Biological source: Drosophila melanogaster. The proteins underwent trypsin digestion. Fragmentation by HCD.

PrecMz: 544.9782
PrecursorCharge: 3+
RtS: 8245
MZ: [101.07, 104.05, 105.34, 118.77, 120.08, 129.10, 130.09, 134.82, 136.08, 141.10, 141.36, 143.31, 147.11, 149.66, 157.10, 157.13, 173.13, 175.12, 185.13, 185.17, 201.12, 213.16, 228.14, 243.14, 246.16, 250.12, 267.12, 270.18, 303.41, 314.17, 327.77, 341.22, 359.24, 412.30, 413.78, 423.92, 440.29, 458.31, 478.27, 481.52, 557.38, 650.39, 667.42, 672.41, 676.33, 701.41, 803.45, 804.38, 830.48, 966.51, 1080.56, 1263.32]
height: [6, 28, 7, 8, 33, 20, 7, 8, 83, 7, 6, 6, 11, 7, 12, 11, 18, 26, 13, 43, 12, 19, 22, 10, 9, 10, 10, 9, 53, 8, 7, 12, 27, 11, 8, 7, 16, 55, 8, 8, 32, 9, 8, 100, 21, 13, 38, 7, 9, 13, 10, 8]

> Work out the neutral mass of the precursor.
1631.913 Da, from (m/z − 1.00728) × 3.

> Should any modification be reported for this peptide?
None to report.

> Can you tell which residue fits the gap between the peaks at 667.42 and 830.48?
The difference is 163.06, which corresponds to tyrosine (Y), residue mass 163.06.

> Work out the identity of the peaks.
175.12 y1 +R, 246.16 y2 +A, 359.24 y3 +L, 458.31 y4 +V, 557.38 y5 +V, 672.41 y6 +D, 803.45 y7 +M, 966.51 y8 +Y, 1080.56 y9 +N, 213.16 b2 +IV, 270.18 b3 +G, 440.29 b5 +VA, 667.42 b7 +LN, 830.48 b8 +Y, 650.39 b7-NH3, 185.17 a2, 412.30 a5, 129.10 internal VG-CO, 157.10 internal VG, 157.13 internal AL-CO, 185.13 internal AL, 228.14 internal LN, 314.17 internal DVV, 341.22 internal GVAL, 104.05 imm(M), 136.08 imm(Y)

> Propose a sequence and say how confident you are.
IVGVALNYMDVVLAR (very high, 99%)

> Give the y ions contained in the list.
y1, y2, y3, y4, y5, y6, y7, y8 and y9.